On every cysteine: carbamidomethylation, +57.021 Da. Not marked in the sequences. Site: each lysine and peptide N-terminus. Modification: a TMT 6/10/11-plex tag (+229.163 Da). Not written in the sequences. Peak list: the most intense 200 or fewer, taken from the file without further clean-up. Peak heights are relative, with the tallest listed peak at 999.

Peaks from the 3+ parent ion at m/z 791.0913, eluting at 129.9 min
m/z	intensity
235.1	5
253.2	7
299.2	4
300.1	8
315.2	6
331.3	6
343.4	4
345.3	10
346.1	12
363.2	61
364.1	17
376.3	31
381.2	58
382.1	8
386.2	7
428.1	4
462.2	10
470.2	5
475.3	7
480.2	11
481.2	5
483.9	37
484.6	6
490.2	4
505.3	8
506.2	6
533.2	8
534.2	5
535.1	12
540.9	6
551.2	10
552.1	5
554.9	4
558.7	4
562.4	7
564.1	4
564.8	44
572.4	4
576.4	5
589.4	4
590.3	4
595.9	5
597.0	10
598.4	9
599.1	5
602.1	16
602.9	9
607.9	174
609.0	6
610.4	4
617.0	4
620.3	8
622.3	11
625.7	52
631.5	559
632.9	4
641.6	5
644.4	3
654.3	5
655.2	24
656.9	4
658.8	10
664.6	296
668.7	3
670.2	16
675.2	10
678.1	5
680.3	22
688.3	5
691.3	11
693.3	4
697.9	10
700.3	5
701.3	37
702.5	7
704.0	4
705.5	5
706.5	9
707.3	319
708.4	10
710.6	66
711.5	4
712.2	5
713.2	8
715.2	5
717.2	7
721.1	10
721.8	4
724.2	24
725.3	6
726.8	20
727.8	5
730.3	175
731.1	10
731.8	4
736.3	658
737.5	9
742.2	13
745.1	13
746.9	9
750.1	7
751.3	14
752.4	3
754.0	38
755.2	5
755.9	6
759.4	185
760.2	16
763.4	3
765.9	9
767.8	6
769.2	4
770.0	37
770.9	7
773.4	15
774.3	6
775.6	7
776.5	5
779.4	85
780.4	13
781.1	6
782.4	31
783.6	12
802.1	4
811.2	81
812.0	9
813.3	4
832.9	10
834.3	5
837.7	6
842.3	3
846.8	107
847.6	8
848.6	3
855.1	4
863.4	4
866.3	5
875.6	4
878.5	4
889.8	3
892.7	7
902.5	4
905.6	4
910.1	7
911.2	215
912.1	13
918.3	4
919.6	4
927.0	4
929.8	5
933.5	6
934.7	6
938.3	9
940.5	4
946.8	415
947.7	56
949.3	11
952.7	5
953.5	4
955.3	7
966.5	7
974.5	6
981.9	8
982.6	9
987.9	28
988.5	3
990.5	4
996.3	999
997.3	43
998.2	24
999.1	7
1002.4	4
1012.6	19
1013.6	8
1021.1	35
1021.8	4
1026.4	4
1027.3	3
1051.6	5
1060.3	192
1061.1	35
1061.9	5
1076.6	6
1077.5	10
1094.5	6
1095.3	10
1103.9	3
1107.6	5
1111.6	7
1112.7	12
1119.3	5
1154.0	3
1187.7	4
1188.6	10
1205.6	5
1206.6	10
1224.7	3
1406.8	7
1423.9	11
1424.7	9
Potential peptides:
#1 KHLEPENLSNAEAVQSF | 99%
Elemental formula: C99[13C]8H169N25[15N]2O33; Precursor mass error: -2.7 ppm; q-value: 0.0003; Measured neutral mass: 2370.252 Da
Annotated peaks:
mz,ion
381.2,y3
680.3,y6
483.9,b4(2+)
710.6,b8(2+)
754.0,b9(2+)
811.2,b10(2+)
846.8,b11(2+)
564.8,b11(3+)
911.2,b12(2+)
607.9,b12(3+)
946.8,b13(2+)
631.5,b13(3+)
996.3,b14(2+)
664.6,b14(3+)
1060.3,b15(2+)
707.3,b15(3+)
736.3,b16(3+)
363.2,y3-18
730.3,b16-18(3+)
364.1,y3-18 M+1
382.1,y3 M+1

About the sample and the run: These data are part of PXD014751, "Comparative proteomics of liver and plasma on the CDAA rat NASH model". The sample was prepared from Rattus norvegicus. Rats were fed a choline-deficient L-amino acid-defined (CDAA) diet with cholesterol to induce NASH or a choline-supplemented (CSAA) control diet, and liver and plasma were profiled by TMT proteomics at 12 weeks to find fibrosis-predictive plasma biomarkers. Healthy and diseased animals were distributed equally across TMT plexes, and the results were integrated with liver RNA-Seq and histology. The sample: strain: Han Wistar (RjHan:WI); time: 12 weeks on diet; diet: CDAA and CSAA animals mixed in one TMT plex. Enzymatic digestion was performed using trypsin. Instrument: Orbitrap Fusion Lumos (fragmentation by CID). Fragments were measured at unit resolution, so match them within 0.5 m/z.